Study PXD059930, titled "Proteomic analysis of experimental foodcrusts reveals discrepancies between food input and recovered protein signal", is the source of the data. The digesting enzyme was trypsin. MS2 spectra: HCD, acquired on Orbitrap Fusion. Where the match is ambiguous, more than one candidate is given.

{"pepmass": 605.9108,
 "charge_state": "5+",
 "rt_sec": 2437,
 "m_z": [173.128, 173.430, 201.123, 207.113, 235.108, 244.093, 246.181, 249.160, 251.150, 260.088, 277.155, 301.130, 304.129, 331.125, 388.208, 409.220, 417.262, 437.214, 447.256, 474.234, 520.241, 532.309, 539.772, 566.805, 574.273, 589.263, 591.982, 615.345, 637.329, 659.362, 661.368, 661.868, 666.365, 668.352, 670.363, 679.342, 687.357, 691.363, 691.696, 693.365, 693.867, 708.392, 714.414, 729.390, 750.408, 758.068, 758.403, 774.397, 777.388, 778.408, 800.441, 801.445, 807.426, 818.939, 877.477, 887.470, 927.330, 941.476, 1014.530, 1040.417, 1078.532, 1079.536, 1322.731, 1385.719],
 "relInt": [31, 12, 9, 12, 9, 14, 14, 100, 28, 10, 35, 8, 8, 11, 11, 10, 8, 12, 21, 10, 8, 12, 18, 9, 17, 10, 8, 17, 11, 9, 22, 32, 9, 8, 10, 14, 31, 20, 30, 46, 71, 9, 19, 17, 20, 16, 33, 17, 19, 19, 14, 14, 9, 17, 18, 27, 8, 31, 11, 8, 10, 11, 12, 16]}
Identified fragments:
* 246.181 = y2
* 532.309 = y5
* 679.342 = y6
* 778.408 = y7
* 941.476 = y8
* 1078.532 = y9
* 539.772 = y9++
* 1385.719 = y12
* 693.365 = y12++
* 691.363 = y18+++
* 758.068 = y20+++
* 277.155 = b2
* 520.241 = b5
* 615.345 = y6-CH4SO
* 714.414 = y7-CH4SO
* 877.477 = y8-CH4SO
* 1014.530 = y9-CH4SO
* 661.368 = y12-CH4SO++
* 589.263 = b6-H2O
* 249.160 = a2
* 244.093 = int. AGD
* 260.088 = int. GDS
* 331.125 = int. AGDS
* 388.208 = int. LHH
* 437.214 = int. ADLH
* 661.868 = y12-CH4SO++ 13C
* 691.696 = y18+++ 13C
* 693.867 = y12++ 13C
* 758.403 = y20+++ 13C
* 1079.536 = y9 13C
Interpretation: YLAGDSFSLADLHHLPPLHYVM[+15.9949]GTQVK, probability 90%
Modifications: oxidation on M22
Chemical formula: C139H209N35O39S
Precursor error: +0.3 ppm
Species: Beta vulgaris
Measured neutral mass: 3024.518 Da
Order not fixed by the main ion series: Y1-L2, A3-D5, S6-F7, S8-L9, A10-L15, P16-L18, G23-Q25, V26-K27